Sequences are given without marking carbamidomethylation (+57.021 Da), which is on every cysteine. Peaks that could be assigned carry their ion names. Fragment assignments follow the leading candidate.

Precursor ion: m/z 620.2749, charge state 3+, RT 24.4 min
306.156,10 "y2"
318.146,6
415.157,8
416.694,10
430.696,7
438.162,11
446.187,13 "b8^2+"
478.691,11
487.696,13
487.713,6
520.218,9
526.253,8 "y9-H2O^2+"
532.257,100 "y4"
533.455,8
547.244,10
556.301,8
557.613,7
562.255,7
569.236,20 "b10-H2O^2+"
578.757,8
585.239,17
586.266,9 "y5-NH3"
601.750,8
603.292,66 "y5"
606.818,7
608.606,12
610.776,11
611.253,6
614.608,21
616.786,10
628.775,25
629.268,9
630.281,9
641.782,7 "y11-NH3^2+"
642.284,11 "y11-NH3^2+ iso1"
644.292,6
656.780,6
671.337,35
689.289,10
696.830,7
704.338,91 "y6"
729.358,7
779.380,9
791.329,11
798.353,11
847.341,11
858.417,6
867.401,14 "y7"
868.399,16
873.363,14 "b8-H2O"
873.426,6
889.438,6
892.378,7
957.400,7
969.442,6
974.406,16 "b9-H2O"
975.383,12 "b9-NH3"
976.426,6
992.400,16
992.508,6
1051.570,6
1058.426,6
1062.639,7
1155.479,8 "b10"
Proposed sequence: DSNDKETTTYTAPEMR - probable
Molecular formula: C75H119N21O32S
Precursor error: -1.2 ppm
Share of listed intensity explained: 45%
Protein match: DUF4270 domain-containing protein (SAMN05444388_10815, A0A1M5R535)
Location: 208-223
Species: Flavobacterium johnsoniae
Observed mass: 1857.803 Da
Order taken from the database: D1-T8, P13-E14, M15-R16

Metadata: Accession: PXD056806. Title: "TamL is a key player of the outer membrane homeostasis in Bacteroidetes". The sample is from Flavobacterium johnsoniae. Proteins were cut into peptides with trypsin. Data acquired on timsTOF Pro.